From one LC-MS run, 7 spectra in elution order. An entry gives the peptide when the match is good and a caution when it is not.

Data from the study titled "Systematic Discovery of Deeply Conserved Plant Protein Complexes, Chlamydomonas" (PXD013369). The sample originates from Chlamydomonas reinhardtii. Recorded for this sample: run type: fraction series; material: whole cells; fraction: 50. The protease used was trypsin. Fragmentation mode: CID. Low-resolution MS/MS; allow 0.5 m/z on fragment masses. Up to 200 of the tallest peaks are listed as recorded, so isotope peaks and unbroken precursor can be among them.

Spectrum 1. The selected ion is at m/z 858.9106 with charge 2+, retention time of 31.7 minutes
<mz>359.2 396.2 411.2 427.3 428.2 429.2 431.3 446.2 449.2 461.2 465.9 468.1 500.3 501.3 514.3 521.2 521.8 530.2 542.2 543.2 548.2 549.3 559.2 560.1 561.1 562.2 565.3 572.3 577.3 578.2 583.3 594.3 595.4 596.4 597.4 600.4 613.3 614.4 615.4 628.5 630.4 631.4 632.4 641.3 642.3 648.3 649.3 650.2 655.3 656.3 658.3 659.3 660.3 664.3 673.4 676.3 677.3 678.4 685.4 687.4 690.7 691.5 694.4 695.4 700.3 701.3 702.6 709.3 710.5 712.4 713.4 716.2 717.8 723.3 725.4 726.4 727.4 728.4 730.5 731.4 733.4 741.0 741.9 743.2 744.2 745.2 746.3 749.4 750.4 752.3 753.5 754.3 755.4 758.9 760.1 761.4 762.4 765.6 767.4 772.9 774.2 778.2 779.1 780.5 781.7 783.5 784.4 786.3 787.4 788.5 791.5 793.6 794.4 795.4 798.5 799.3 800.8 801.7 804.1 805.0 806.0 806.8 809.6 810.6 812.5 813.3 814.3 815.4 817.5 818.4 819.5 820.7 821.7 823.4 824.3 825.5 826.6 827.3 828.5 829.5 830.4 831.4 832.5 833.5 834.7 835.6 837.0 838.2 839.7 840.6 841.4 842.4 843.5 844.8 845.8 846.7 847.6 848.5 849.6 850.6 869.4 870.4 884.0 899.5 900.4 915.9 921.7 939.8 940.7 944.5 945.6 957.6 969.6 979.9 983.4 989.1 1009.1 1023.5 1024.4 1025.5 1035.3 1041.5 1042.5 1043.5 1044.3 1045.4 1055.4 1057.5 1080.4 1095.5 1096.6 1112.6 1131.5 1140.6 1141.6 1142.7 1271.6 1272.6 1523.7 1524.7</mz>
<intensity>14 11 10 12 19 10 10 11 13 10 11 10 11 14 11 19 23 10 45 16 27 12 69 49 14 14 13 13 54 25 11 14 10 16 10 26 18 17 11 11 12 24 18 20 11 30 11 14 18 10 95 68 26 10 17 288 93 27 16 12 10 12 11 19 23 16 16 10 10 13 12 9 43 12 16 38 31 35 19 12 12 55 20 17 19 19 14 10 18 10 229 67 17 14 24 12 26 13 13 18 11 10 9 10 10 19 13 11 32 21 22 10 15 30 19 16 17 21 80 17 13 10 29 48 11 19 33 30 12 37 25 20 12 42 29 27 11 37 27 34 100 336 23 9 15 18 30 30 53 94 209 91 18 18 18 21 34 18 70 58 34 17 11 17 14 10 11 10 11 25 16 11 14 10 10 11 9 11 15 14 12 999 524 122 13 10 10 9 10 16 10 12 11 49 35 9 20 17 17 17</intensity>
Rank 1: SMVQMVPPSQQSNAGR
Probability: 99%
Monoisotopic mass: 1715.8083 Da | Intensity explained: 37% | Backbone bonds with an ion: 6 of 15
Peak identities:
* 847.6 = y8
* 944.5 = y9
* 1041.5 = y10
* 1140.6 = y11
* 1271.6 = y12
* 700.3 = y13++
* 577.3 = b5
* 676.3 = b6
* 829.5 = y8-H2O
* 830.4 = y8-NH3
* 559.2 = b5-H2O
* 658.3 = b6-H2O
* 648.3 = a6
* 578.2 = b5 13C
* 677.3 = b6 13C
* 848.5 = y8 13C
* 945.6 = y9 13C
* 1042.5 = y10 13C
* 1141.6 = y11 13C
* 1272.6 = y12 13C

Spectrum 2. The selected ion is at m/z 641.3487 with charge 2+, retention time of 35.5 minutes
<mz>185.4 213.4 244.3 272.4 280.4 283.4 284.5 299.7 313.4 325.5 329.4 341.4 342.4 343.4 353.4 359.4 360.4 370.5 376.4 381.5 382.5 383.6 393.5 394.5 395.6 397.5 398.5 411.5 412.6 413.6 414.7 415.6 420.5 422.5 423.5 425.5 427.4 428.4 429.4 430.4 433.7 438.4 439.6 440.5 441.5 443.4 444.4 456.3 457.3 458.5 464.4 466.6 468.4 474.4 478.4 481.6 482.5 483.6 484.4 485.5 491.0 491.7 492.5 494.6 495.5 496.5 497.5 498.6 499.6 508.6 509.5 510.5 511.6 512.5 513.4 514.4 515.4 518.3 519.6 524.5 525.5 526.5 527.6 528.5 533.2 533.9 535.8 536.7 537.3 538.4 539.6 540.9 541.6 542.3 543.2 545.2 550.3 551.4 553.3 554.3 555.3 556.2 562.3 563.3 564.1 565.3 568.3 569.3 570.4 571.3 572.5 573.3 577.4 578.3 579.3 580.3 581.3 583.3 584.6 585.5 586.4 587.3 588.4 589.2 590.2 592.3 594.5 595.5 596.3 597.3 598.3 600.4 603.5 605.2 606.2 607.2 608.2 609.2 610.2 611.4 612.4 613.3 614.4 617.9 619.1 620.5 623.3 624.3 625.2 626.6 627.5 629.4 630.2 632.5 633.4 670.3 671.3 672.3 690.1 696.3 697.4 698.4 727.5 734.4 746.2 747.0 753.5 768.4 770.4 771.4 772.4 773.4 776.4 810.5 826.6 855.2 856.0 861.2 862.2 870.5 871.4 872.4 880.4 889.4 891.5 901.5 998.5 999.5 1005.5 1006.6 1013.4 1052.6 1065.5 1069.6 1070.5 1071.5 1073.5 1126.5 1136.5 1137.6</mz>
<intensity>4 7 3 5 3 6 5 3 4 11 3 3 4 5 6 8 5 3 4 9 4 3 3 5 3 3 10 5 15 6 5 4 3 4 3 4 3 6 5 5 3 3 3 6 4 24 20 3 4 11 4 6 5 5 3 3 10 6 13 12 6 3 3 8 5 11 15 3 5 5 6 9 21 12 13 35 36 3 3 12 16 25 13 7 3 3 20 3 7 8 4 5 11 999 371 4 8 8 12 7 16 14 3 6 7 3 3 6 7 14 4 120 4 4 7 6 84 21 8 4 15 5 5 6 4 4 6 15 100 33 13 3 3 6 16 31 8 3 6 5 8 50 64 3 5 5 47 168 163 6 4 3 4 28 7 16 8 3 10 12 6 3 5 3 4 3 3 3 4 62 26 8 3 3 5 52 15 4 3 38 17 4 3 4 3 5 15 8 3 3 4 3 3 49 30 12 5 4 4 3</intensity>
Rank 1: VIAQVTSAMYAK
Probability: 90%
Monoisotopic mass: 1280.6799 Da | Intensity explained: 7% | Backbone bonds with an ion: 4 of 11
Peak identities:
* 583.3 = y5
* 771.4 = y7
* 870.5 = y8
* 1069.6 = y10
* 632.5 = prec-H2O++
* 772.4 = y7 13C
* 871.4 = y8 13C
* 1070.5 = y10 13C

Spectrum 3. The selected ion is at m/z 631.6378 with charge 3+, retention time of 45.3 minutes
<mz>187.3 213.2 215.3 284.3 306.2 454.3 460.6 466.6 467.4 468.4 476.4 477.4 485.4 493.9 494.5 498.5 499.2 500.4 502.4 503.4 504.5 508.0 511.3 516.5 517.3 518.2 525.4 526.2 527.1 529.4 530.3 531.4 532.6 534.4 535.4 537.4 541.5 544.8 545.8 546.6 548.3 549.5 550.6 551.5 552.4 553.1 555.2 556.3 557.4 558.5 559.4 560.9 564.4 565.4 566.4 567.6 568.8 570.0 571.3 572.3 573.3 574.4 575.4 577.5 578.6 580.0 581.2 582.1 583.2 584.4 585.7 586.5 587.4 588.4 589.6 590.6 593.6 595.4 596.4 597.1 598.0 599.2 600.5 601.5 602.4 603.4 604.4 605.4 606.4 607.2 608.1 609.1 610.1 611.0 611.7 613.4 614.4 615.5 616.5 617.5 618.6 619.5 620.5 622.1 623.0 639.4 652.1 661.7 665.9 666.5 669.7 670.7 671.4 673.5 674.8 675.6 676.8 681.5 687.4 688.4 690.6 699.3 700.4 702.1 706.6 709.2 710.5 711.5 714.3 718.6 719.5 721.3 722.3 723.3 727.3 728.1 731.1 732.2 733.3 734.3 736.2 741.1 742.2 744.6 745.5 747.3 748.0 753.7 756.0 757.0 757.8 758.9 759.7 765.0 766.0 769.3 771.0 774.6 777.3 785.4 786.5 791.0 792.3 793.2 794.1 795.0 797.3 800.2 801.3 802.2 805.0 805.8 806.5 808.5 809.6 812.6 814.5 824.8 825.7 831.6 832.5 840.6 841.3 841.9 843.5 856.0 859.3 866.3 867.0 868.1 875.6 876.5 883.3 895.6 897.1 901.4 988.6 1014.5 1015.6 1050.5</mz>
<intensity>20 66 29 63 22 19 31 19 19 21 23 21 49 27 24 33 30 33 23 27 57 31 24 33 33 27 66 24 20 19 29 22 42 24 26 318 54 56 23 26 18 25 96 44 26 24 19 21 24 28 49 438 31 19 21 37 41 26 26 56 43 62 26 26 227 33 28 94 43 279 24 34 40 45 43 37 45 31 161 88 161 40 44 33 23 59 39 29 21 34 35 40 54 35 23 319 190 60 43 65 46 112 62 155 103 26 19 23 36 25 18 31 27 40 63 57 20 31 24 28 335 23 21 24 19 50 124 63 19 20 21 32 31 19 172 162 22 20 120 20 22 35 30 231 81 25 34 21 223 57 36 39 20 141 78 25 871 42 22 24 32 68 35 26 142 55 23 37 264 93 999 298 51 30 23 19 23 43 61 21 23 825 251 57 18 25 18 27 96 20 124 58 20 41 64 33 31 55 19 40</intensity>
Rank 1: unidentified

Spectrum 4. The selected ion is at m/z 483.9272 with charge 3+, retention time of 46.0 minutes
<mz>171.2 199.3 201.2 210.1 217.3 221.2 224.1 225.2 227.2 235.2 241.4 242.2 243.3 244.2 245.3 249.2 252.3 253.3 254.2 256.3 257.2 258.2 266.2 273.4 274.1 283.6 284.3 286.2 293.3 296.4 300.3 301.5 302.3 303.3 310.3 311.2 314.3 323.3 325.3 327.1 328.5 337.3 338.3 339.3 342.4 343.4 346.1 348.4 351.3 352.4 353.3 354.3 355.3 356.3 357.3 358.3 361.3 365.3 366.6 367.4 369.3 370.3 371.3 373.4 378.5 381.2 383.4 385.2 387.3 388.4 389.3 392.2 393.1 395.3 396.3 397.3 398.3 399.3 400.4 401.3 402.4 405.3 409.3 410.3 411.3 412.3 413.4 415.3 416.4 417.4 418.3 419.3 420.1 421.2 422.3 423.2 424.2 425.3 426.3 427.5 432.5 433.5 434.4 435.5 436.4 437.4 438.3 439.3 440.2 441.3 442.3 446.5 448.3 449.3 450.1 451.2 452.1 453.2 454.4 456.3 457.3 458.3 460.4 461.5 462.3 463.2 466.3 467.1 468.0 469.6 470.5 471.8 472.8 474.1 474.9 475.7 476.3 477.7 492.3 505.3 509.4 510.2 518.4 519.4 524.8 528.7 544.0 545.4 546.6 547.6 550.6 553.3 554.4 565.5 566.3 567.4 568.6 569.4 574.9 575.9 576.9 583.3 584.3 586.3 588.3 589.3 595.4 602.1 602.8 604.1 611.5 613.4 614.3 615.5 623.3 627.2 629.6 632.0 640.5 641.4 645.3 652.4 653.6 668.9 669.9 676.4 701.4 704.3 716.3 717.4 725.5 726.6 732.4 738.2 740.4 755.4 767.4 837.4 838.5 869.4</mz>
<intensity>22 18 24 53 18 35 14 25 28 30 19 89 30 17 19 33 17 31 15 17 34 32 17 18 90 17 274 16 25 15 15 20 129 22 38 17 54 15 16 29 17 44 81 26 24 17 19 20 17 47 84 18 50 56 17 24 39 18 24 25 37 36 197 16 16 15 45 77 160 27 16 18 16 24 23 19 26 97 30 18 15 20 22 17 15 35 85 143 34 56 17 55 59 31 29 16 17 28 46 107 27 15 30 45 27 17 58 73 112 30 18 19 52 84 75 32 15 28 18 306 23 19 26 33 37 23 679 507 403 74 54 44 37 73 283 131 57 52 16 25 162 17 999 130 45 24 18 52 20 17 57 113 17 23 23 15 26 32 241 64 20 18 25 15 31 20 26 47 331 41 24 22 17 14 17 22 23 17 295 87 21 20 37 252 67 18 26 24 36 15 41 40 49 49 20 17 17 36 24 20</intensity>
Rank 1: LGMLPTPIHEWR
Probability: 98%
Monoisotopic mass: 1448.7598 Da | Intensity explained: 25% | Backbone bonds with an ion: 6 of 11
Peak identities:
* 361.3 = y2
* 837.4 = y6
* 518.4 = y8++
* 574.9 = y9++
* 640.5 = y10++
* 427.5 = y10+++
* 668.9 = y11++
* 171.2 = b2
* 302.3 = b3
* 415.3 = b4
* 613.4 = b6
* 509.4 = y8-H2O++
* 284.3 = b3-H2O
* 387.3 = a4
* 416.4 = b4 13C
* 838.5 = y6 13C

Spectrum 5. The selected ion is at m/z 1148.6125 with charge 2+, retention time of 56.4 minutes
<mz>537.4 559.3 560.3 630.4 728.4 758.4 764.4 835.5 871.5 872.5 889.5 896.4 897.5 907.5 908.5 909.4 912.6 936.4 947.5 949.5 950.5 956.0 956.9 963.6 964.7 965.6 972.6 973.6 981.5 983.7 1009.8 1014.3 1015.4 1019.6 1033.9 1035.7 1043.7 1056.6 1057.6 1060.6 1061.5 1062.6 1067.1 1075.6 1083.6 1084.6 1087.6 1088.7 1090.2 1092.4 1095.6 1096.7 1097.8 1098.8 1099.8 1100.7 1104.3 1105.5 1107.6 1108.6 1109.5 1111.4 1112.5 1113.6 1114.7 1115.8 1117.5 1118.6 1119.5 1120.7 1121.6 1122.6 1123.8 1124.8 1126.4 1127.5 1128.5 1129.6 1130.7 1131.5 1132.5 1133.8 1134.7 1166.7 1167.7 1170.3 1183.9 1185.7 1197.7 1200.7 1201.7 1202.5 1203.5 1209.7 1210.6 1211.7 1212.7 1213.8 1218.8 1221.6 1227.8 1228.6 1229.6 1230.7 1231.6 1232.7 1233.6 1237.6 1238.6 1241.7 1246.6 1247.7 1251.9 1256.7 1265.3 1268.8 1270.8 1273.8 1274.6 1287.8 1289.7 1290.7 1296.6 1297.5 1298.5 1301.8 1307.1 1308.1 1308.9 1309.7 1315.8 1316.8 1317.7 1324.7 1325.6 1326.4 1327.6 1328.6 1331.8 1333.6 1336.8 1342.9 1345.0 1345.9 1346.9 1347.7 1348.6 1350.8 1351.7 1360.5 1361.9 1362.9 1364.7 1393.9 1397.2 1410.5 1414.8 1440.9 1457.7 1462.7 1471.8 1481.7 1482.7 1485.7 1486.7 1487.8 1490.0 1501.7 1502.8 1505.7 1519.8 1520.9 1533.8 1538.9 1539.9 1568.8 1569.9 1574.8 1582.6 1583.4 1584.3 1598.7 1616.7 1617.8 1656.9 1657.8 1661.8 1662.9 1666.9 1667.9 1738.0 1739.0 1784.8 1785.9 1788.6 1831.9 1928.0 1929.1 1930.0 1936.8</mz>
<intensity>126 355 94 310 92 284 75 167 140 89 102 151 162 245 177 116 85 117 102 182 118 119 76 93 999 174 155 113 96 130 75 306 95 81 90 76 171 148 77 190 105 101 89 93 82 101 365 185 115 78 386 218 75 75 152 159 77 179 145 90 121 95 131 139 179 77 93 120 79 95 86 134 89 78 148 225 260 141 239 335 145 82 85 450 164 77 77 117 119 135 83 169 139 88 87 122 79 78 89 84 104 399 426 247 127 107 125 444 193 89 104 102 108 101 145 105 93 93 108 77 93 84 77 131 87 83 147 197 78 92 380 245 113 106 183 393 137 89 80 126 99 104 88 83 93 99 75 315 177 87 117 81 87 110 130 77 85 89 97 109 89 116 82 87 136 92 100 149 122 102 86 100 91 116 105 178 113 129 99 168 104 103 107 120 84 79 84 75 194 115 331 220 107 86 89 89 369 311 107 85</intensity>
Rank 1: AVVVPLTDSVDLDTLQAPTWR
Probability: 99%
Monoisotopic mass: 2295.2111 Da | Intensity explained: 24% | Backbone bonds with an ion: 12 of 20
Peak identities:
* 559.3 = y4
* 630.4 = y5
* 758.4 = y6
* 871.5 = y7
* 972.6 = y8
* 1087.6 = y9
* 1200.7 = y10
* 1315.8 = y11
* 1414.8 = y12
* 1501.7 = y13
* 1928.0 = y17
* 964.7 = y17++
* 1014.3 = y18++
* 981.5 = b10
* 1209.7 = b12
* 1324.7 = b13
* 1538.9 = b15
* 1666.9 = b16
* 1738.0 = b17
* 1104.3 = y20-H2O++
* 963.6 = b10-H2O
* 1520.9 = b15-H2O
* 560.3 = y4 13C
* 872.5 = y7 13C
* 973.6 = y8 13C
* 1088.7 = y9 13C
* 1201.7 = y10 13C
* 1316.8 = y11 13C
* 1502.8 = y13 13C
* 1539.9 = b15 13C
* 1667.9 = b16 13C
* 1739.0 = b17 13C
* 1929.1 = y17 13C

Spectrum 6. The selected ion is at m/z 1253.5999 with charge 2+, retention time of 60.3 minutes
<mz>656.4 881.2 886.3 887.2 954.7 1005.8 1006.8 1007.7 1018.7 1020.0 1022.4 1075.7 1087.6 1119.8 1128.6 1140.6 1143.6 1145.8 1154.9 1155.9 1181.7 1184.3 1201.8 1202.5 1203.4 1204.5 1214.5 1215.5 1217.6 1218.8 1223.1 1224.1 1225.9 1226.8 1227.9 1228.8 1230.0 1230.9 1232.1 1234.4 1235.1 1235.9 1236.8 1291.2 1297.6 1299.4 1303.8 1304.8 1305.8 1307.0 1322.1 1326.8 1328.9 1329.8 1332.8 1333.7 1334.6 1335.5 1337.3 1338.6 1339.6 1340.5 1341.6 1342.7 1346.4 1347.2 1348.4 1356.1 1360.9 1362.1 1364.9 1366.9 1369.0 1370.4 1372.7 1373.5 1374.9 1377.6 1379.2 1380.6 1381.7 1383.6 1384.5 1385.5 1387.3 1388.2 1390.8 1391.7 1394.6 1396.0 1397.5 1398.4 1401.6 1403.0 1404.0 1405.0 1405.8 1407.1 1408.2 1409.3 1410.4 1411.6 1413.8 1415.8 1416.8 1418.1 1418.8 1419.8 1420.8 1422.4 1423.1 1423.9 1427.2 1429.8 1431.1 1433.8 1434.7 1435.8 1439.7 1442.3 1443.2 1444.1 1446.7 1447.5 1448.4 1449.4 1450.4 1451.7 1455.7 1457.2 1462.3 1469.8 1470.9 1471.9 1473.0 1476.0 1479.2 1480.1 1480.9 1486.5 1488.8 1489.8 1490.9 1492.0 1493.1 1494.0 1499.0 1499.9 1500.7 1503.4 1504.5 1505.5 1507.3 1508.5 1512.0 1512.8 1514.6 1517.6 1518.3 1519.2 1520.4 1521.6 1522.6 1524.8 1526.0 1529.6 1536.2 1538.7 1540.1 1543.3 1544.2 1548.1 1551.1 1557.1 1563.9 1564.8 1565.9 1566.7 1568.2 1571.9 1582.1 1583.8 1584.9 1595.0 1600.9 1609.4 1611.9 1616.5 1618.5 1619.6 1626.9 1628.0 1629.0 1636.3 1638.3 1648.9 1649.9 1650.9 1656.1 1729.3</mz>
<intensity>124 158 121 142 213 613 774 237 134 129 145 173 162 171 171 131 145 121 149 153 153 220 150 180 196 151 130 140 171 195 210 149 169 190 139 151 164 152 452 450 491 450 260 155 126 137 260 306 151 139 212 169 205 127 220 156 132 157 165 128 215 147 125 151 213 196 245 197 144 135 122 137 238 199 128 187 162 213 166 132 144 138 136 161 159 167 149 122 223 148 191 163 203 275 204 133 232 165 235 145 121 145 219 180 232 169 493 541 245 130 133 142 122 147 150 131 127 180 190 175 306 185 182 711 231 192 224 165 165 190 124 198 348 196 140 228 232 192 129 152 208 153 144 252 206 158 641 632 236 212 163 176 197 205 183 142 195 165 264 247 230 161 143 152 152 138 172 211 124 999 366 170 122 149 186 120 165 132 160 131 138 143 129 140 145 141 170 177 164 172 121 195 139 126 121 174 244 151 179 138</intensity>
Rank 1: no peptide assigned

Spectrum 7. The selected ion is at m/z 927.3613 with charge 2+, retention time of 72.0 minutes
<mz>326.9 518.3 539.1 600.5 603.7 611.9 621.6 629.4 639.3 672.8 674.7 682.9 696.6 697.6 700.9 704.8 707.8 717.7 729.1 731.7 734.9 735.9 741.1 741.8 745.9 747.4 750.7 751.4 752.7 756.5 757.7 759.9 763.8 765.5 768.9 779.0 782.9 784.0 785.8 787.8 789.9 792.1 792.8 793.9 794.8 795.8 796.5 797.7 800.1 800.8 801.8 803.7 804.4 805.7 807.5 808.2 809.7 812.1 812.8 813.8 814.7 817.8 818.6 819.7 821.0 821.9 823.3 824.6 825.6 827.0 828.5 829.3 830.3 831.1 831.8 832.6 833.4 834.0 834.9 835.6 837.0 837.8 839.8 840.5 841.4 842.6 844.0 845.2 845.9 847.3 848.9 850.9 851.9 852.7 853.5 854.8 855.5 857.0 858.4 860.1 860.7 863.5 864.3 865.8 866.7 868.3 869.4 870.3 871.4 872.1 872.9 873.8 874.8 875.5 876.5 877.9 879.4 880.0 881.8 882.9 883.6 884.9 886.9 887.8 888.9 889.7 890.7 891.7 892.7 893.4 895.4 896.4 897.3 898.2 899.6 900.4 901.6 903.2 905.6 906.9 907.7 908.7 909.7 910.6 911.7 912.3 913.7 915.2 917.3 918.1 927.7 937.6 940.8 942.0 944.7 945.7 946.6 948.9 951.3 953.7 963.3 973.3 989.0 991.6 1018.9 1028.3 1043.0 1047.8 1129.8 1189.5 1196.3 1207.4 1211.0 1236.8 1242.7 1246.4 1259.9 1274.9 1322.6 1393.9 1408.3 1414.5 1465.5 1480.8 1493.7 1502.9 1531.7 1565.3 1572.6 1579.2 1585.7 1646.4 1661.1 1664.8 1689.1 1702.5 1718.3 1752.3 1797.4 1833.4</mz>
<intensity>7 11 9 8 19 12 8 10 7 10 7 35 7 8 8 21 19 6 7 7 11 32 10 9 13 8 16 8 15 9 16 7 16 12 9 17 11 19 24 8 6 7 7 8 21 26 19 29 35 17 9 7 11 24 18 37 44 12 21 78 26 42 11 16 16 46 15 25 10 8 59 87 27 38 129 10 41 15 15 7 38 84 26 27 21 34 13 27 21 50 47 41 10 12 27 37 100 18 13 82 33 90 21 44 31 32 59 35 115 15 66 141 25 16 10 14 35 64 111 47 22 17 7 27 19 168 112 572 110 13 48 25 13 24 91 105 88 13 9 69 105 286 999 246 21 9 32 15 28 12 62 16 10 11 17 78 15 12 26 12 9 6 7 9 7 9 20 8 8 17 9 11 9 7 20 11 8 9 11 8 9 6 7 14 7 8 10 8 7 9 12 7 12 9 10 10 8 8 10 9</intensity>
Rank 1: no reliable match